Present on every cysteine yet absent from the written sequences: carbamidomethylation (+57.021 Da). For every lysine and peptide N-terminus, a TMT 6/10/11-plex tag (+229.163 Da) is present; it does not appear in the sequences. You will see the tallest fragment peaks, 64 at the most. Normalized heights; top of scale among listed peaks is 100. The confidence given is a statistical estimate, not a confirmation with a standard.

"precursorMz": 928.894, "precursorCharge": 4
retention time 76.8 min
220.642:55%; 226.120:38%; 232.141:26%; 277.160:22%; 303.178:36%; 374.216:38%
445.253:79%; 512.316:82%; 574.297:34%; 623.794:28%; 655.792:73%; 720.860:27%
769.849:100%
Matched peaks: y2 +GR at 232.141 | y3 +A at 303.178 | y4 +A at 374.216 | y5 +A at 445.253 | y6 +E at 574.297 | b10++ at 655.792 | b12++ +VE at 769.849 | b3-H3PO4 at 512.316 | b12-H3PO4++ at 720.860 | int(PQ) at 226.120
Proposed sequence: RGS[Phospho]PGGVEM[Oxidation]NVELPQQEGDDDDDEDEEAAAGR (good)
Modified residues: phosphorylation on S3 and oxidation on M9 | Chemical formula: C141[13C]4H228N42[15N]O67PS | Monoisotopic mass: 3711.5319 Da | Explained intensity: 83% | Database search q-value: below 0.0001 | Neutral mass: 3711.547 Da | Order not fixed by the main ion series: R1-N10, V11-E12, L13-E26, G31-R32

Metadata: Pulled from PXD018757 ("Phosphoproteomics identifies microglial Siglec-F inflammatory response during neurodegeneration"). Sampled organism(s): Mus musculus. Experimental condition: method: TMT labelled, phosphopeptide enrichment, LC-MS/MS. Proteins were proteolysed with trypsin. These are HCD spectra.